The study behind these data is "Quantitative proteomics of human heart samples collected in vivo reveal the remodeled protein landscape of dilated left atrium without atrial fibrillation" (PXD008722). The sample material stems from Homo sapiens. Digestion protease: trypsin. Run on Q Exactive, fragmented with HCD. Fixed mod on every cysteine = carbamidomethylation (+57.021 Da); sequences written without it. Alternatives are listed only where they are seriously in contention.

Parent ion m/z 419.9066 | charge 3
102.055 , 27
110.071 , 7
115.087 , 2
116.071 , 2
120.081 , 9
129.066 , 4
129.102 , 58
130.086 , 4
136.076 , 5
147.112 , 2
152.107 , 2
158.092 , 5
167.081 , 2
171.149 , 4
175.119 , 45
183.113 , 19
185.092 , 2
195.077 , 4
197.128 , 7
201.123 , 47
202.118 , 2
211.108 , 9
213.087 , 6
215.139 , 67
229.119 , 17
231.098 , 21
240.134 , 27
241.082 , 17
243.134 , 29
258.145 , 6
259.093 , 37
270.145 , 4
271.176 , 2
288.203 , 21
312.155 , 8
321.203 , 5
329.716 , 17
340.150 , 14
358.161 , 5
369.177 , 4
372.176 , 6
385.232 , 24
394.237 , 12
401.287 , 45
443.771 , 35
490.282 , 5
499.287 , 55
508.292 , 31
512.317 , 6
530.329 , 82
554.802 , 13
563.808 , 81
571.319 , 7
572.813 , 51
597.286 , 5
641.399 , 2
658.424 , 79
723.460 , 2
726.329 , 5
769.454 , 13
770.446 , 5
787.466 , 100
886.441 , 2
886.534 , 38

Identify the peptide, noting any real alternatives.
LEQ[+0.9840]VEKELLR
Conf.: 99%

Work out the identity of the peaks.
102.055 Imm-E
158.092 y1-NH3
175.119 y1
201.123 int(Q[+0.9840]V-CO)
215.139 a2
229.119 int(Q[+0.9840]V)
231.098 int(EQ[+0.9840]-CO)
240.134 int(EK-H2O)
241.082 int(EQ[+0.9840]-H2O)
243.134 b2
258.145 int(EK)
259.093 int(EQ[+0.9840])
271.176 y2-NH3
288.203 y2
321.203 y5-NH3²⁺
329.716 y5²⁺
340.150 int(EQ[+0.9840]V-H2O)
358.161 int(EQ[+0.9840]V)
372.176 b3
385.232 y6-H2O²⁺
394.237 y6²⁺
401.287 y3
443.771 y7²⁺
499.287 y8-H2O²⁺
508.292 y8²⁺
512.317 y4-H2O
530.329 y4
563.808 y9-H2O²⁺
572.813 y9²⁺
641.399 y5-NH3
658.424 y5
769.454 y6-H2O
770.446 y6-NH3
787.466 y6
886.534 y7

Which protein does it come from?
ATP synthase peripheral stalk subunit OSCP, mitochondrial (ATP5PO, P48047), residues 55 to 64.

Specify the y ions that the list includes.
y1, y2, y3, y4, y5, y6, y7, y8 and y9.

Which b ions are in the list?
b2 and b3.